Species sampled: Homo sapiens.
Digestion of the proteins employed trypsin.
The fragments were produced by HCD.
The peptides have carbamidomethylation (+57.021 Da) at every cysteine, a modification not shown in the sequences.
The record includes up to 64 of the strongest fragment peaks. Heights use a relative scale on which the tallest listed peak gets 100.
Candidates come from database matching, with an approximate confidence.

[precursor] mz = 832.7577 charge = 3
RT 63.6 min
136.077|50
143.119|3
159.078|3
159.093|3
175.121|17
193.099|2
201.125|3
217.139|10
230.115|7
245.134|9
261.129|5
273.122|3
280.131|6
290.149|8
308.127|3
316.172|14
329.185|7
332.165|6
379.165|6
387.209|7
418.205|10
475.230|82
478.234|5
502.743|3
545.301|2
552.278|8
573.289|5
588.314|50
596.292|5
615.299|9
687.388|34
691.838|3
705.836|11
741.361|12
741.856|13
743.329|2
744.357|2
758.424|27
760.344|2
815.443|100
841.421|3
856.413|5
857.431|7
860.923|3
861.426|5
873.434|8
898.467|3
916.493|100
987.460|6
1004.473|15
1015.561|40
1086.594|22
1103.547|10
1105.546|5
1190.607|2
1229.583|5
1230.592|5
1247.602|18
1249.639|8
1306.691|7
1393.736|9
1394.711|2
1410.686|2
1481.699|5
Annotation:
175.12 y1 +R
290.15 y2 +D
418.21 y3 +Q
475.23 y4 +G
588.31 y5 +L
687.39 y6 +V
758.42 y7 +A
815.44 y8 +G
916.49 y9 +T
1015.56 y10 +V
1086.59 y11 +A
1306.69 y13 +GY
1393.74 y14 +S
245.13 b2 +ML
316.17 b3 +A
387.21 b4 +A
573.29 b5 +W
744.36 b7 +NG
857.43 b8 +L
1004.47 b9 +M[Oxidation]
1103.55 b10 +V
1247.60 b12 +SG
1481.70 b14 +YA
273.12 y2-NH3
987.46 b9-NH3
1229.58 b12-H2O
217.14 a2
159.08 internal TG
201.13 internal VT
230.12 internal TGA
261.13 internal LM[Oxidation]
308.13 internal SGY
329.19 internal AVTG
379.17 internal SGYA
136.08 Imm-Y
159.09 Imm-W
1230.59 b12-H2O isotope
Peptide: MLAAWNGLM[Oxidation]VSGYAVTGAVLGQDR
Estimated confidence: 0.98
Also possible: none
Modified residues: oxidation on M9
Elemental formula: C109H174N30O33S2
Precursor mass error: +8.5 ppm
Bond coverage: 21 of 23
Protein: Spermatogenesis-associated protein 20 (SPATA20, Q8TB22)
Location: 504-527
Protein's organism: Homo sapiens
Measured neutral mass: 2495.251 Da
Residues the ladder does not order: M1-L2, N6-G7